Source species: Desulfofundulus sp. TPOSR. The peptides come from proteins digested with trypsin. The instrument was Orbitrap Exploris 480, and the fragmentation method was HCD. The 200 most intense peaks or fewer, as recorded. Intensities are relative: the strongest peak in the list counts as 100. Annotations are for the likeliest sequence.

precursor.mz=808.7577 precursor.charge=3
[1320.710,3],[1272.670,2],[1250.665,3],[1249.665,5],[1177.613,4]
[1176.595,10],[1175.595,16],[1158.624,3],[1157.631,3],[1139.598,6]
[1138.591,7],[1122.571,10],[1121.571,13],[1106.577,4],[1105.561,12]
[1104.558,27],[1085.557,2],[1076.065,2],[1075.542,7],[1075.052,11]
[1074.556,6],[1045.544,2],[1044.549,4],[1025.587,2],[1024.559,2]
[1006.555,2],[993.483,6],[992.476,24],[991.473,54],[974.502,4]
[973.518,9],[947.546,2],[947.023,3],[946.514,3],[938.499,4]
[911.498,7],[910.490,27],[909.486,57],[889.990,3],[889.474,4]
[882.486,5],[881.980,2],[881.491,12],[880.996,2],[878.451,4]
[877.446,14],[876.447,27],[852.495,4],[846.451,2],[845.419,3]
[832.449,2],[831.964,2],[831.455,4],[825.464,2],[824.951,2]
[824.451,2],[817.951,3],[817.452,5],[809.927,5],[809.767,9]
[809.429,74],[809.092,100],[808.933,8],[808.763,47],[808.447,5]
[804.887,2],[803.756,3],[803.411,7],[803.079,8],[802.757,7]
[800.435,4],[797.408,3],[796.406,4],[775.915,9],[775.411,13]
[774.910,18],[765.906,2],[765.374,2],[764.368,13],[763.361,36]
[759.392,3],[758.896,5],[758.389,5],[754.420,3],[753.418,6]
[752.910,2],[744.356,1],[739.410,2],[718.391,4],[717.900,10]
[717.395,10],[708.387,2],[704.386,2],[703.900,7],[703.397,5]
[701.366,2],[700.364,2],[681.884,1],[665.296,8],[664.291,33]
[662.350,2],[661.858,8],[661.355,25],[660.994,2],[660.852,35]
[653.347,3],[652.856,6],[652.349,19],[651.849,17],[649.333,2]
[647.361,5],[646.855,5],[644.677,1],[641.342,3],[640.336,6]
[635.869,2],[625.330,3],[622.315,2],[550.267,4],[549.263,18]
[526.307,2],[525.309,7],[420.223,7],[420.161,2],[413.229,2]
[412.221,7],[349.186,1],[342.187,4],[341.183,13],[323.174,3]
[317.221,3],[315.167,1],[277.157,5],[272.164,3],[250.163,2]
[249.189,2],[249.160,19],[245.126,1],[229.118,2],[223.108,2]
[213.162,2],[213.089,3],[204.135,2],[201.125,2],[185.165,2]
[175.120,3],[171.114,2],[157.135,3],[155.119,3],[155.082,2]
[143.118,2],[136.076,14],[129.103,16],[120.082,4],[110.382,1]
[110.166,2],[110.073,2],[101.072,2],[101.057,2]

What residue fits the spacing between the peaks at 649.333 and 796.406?
The gap is 147.073, which matches phenylalanine (F), residue mass 147.068.

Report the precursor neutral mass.
That works out to 2423.251 Da: (m/z − 1.00728) × 3.

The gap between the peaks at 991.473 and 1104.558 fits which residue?
That is a gap of 113.085, so it matches leucine or isoleucine (L/I) (residue mass 113.084).

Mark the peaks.
175.120 -> y1 +R | 349.186 -> y3 +SS | 420.223 -> y4 +A | 549.263 -> y5 +E | 664.291 -> y6 +D | 763.361 -> y7 +V | 876.447 -> y8 +L | 991.473 -> y9 +D | 1104.558 -> y10 +I | 1175.595 -> y11 +A | 652.349 -> y12²⁺ +K | 758.389 -> y14²⁺ +PD | 1074.556 -> y19²⁺ | 277.157 -> b2 +YI | 649.333 -> b5 +TDR | 796.406 -> b6 +F | 909.486 -> b7 +L | 1121.571 -> b9 +PD | 1249.665 -> b10 +K | 625.330 -> b10²⁺ | 1320.710 -> b11 +A | 660.852 -> b11²⁺ | 717.395 -> b12²⁺ +I | 774.910 -> b13²⁺ +D | 831.455 -> b14²⁺ +L | 938.499 -> b16²⁺ +VD | 245.126 -> y2-NH3 | 651.849 -> b11-H2O²⁺ | 708.387 -> b12-H2O²⁺ | 765.906 -> b13-H2O²⁺ | 249.160 -> a2 | 881.491 -> a7 | 802.757 -> parent-H2O³⁺ | 803.079 -> parent-NH3³⁺ | 185.165 -> internal LV-CO | 201.125 -> internal ID-CO | 213.089 -> internal PD | 213.162 -> internal LV | 229.118 -> internal ID | 315.167 -> internal DKA | 341.183 -> internal PDK | 412.221 -> internal PDKA | 525.309 -> internal PDKAI | 640.336 -> internal PDKAID | 120.082 -> imm F | 136.076 -> imm Y | 250.163 -> a2 iso1 | 342.187 -> internal PDK iso1 | 550.267 -> y5 iso1 | 641.342 -> internal PDKAID iso1 | 652.856 -> y12²⁺ iso1 | 661.355 -> b11²⁺ iso1 | 661.858 -> b11²⁺ iso2 | 665.296 -> y6 iso1 | 717.900 -> b12²⁺ iso1 | 758.896 -> y14²⁺ iso1 | 759.392 -> y14²⁺ iso2 | 764.368 -> y7 iso1 | 765.374 -> y7 iso2 | 775.411 -> b13²⁺ iso1 | 775.915 -> b13²⁺ iso2 | 797.408 -> b6 iso1 | 803.411 -> parent-NH3³⁺ iso1 | 877.446 -> y8 iso1 | 878.451 -> y8 iso2 | 882.486 -> a7 iso1 | 910.490 -> b7 iso1 | 911.498 -> b7 iso2 | 992.476 -> y9 iso1 | 993.483 -> y9 iso2 | 1075.052 -> y19²⁺ iso1 | 1105.561 -> y10 iso1 | 1122.571 -> b9 iso1 | 1176.595 -> y11 iso1 | 1250.665 -> b10 iso1

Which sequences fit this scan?
YITDRFLPDKAIDLVDEASSR
Est. probability: 0.99

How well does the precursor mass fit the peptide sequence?
The error is +7.4 ppm, given a calculated m/z of 808.7517.

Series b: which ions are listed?
b2, b5, b6, b7, b9, b10, b11, b12, b13, b14 and b16.

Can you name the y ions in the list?
y1, y3, y4, y5, y6, y7, y8, y9, y10, y11, y12, y14 and y19.